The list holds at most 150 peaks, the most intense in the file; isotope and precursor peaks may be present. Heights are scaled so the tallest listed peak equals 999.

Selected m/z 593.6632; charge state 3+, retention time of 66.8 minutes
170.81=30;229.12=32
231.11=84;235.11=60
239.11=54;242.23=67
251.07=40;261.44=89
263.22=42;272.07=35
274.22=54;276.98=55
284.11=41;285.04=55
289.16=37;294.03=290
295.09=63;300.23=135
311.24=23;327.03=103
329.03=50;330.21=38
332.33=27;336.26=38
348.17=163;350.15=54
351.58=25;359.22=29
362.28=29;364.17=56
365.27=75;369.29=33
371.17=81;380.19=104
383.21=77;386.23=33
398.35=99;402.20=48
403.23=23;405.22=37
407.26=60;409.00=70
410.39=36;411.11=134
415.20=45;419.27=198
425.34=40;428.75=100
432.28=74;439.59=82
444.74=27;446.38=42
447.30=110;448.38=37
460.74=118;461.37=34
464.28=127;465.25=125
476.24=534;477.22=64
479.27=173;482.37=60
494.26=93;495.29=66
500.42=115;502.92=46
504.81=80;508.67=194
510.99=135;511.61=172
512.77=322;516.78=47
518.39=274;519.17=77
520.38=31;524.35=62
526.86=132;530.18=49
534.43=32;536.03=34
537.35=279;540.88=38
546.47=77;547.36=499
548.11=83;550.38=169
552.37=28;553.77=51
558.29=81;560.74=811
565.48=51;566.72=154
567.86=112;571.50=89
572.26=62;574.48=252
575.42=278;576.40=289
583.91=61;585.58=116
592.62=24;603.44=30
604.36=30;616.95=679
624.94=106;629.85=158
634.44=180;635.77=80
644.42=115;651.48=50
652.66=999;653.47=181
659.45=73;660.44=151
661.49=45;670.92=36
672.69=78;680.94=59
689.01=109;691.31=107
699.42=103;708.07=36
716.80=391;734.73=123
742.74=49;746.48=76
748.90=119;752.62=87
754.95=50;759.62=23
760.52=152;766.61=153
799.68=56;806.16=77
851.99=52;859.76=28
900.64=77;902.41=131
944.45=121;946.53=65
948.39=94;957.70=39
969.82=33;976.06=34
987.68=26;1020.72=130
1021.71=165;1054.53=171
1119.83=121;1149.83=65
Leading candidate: AVVNGEHSLLVLAGAGSGK
Confidence: fairly confident
Modified residues: none
Elemental formula: C77H131N23O25
Calculated monoisotopic mass: 1777.9686 Da
Bond coverage: 6 of 18
Residues whose order the peaks leave open: A1-L10, G16-K19
Peak labels: a3 (242.23) | y4 (348.17) | y9^2 (380.19) | y5 (419.27) | y6 (476.24) | y6+i (477.22) | b10^2 (510.99) | y7 (547.36) | b11^2 (560.74) | b12^2 (616.95) | b13^2 (652.66) | y8 (660.44) | y8+i (661.49) | b15^2 (716.80) | b10 (1020.72)

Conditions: Proteins were proteolysed with trypsin. The spectra were recorded with CID fragmentation. Fragment tolerance: 0.5 m/z.